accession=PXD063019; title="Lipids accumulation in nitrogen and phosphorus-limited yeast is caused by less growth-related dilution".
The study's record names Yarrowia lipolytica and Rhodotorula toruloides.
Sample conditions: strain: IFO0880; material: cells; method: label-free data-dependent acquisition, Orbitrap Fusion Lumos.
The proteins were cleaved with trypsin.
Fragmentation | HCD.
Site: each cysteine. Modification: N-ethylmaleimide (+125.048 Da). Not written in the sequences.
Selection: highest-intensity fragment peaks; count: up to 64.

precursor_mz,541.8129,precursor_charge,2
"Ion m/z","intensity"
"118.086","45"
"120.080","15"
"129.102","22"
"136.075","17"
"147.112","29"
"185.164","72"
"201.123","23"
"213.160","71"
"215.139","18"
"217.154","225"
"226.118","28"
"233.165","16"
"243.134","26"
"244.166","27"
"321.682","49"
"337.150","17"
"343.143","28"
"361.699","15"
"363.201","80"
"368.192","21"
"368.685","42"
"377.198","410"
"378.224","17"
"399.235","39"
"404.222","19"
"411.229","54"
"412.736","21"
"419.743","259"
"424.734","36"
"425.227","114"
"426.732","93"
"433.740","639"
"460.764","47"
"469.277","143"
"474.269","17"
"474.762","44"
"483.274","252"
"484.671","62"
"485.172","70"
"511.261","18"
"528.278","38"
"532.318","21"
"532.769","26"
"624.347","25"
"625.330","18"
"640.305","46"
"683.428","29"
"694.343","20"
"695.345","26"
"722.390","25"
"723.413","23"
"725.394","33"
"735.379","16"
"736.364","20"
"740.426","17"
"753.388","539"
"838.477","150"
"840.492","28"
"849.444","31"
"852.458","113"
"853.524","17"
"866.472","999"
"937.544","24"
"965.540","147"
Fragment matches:
y1 +V	118.086
y2 +V	217.154
y7	840.492
b2 +LE	243.134
b3 +R	399.235
b4 +E	528.278
b5 +P	625.330
b6 +Q	753.388
b6²⁺	377.198
b7 +L	866.472
b7²⁺	433.740
b8 +V	965.540
b8²⁺	483.274
b6-H2O	735.379
b6-NH3	736.364
b6-H2O²⁺	368.192
b6-NH3²⁺	368.685
b7-NH3	849.444
b7-H2O²⁺	424.734
b7-NH3²⁺	425.227
b8-H2O²⁺	474.269
b8-NH3²⁺	474.762
a2	215.139
a6	725.394
a7	838.477
a8	937.544
int(LV-CO)	185.164
int(LV)	213.160
int(PQ)	226.118
int(REPQ)	511.261
Match: LEREPQLVV [almost certain, 99%]
Mods: none | Molecular formula: C48H83N13O15 | Calculated monoisotopic mass: 1081.6132 Da | Precursor mass error: -1.8 ppm | Matched intensity: 73% | Backbone bonds with an ion: 7 of 8 | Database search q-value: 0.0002 | Measured neutral mass: 1081.611 Da